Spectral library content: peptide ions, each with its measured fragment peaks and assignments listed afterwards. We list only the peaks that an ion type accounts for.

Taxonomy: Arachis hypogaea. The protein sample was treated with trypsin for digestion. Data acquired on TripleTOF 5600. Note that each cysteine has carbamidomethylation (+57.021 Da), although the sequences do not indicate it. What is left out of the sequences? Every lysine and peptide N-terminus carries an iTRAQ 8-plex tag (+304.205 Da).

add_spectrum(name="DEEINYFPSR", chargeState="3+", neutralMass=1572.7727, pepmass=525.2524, masses=[102.056,136.075,175.119,245.126,259.090,262.150,341.192,342.178,359.206,420.236,489.247,506.277,521.284,549.293,650.341,669.334,678.325,766.339,783.373,791.419], heights=[9,70,48,22,18,14,9,58,77,86,10,49,21,43,31,30,100,14,22,8], label=["immonium E","immonium Y","y1","y2-NH3","internal-EE","y2","y3-H2O","y3-NH3","y3","b1","y4-NH3","y4","a2","b2","a3","y5","b3","y6-NH3","y6","b4"])
Estimated confidence: 0.99

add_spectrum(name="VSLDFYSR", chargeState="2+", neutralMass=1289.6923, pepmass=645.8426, masses=[136.076,158.092,175.118,404.278,425.209,554.274,572.279,719.421,800.388,1290.692], heights=[13,4,11,14,4,4,29,11,4,100], label=["immonium Y","y1-NH3","y1","b1","y3","y4-H2O","y4","b4","y6","precursor"])
Estimated confidence: 0.99

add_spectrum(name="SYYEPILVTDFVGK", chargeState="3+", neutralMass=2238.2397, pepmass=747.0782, masses=[136.075,305.213,451.315,508.335,555.310,607.407,690.376,718.357,847.424,869.509,944.459,970.551,1057.552,1069.601,1170.636,1269.688], heights=[57,12,20,100,14,24,12,18,57,9,13,14,62,14,28,11], label=["immonium Y","cleaved tag","y1","y2","b2","y3","a3","b3","b4","y5","b5","y6","b6","y7","b7","b8"])
Estimated confidence: 0.99